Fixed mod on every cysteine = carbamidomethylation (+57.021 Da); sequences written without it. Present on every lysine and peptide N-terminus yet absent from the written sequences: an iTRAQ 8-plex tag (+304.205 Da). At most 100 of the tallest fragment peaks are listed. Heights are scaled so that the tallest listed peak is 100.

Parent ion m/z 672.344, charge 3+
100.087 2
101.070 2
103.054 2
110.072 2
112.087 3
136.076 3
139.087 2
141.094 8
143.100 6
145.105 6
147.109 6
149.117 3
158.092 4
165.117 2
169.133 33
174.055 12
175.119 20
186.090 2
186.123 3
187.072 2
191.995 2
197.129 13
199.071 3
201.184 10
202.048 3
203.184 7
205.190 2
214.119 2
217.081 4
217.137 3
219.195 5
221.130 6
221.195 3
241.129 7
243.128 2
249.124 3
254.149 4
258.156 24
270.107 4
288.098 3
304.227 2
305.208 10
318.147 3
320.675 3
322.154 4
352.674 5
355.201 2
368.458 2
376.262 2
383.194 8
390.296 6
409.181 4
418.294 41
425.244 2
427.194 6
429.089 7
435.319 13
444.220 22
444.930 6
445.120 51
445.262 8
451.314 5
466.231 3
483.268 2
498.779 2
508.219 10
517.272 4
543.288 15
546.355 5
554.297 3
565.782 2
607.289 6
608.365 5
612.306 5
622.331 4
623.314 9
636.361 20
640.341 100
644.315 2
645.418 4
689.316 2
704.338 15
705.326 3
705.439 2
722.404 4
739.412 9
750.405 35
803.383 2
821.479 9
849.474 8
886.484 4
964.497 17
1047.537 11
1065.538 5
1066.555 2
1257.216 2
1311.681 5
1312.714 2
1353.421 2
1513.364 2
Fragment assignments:
ion	m/z
y1	175.119
y2	322.154
y4	508.219
y5	607.289
y6	704.338
y6++	352.674
b1	418.294
b2	636.361
b3	750.405
b4	849.474
b5	964.497
b6	1065.538
b8	1311.681
y1-NH3	158.092
y2-CH4SO	258.156
y4-CH4SO	444.220
y5-CH4SO	543.288
y6-CH4SO	640.341
y6-CH4SO++	320.675
y7-CH4SO	739.412
y8-CH4SO	886.484
b6-H2O	1047.537
a1	390.296
a2	608.365
a3	722.404
a4	821.479
int. PVG	254.149
int. PVGE	383.194
imm(R-NH3)	112.087
whole tag	305.208
b6 13C	1066.555
Match: LW(+31.99)NVDTFVPVGEM(+15.99)R (0.90)
Chemical formula: C83[13C]7H139N22[15N]O27S; Share of listed intensity explained: 55%; Cleavages seen: 11 of 13; Measured neutral mass: 2014.010 Da; Order not shown by the fragments: F7-V8, G11-E12

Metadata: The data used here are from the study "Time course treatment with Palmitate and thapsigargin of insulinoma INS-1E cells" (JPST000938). Species of origin: Rattus rattus. The sample: material: INS-1E insulinoma cells; strain: INS-1E. Protein digestion was performed with trypsin. Mass spectrometer LTQ Orbitrap Velos, fragmentation HCD.